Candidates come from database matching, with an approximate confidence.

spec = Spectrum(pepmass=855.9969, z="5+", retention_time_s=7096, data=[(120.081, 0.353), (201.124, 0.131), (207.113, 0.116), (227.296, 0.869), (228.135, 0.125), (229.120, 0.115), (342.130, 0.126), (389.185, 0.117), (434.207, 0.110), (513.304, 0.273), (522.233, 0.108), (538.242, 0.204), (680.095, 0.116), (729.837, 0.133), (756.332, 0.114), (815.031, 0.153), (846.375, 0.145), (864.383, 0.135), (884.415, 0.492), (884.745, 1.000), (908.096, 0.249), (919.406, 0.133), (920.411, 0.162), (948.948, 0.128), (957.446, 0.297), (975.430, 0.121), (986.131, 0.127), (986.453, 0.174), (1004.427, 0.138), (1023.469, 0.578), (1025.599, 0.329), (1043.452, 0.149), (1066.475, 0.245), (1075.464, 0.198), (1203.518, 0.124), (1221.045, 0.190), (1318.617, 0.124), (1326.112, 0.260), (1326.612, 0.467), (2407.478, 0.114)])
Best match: TGTSMVDTAASAVQSFAPINQIHQHLC(mmts)AFHFYAYDMTR - very likely, 90%
Theoretical neutral mass: 4274.9435 Da
Share of listed intensity explained: 51%
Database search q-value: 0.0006
Species: Arabidopsis thaliana
Neutral mass: 4274.948 Da
Order not fixed by the main ion series: T1-A9, A10-Q14, S15-F16, P18-I19, N20-I22, H23-F29, A33-Y34, D35-R38
Fragment annotation:
- y21^3+ M+1, 884.745
- y21^3+, 884.415
- y21^2+ M+1, 1326.612
- imm. F, 120.081
- y21^2+, 1326.112
- y22^3+, 908.096
- y8, 1066.475
- b12-H2O, 1075.464
- y19^2+, 1221.045
- y16^2+, 1043.452
- b9-H2O, 846.375
- b11-H2O, 1004.427
- b9, 864.383
- y7, 919.406
- y24^3+, 986.131
- y9, 1203.518
- y6, 756.332
- int QSFA, 434.207
- y4, 522.233

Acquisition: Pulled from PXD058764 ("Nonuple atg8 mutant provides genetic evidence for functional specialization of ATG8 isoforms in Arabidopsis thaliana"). Sample species: Arabidopsis thaliana. Recorded for this sample: strain: Col-0; material: seedlings, 7-day-old; extract: streptavidin pull-down of biotinylated proteins, on-bead trypsin digest. The proteins were cleaved with trypsin. Instrument: Orbitrap Exploris 480, HCD.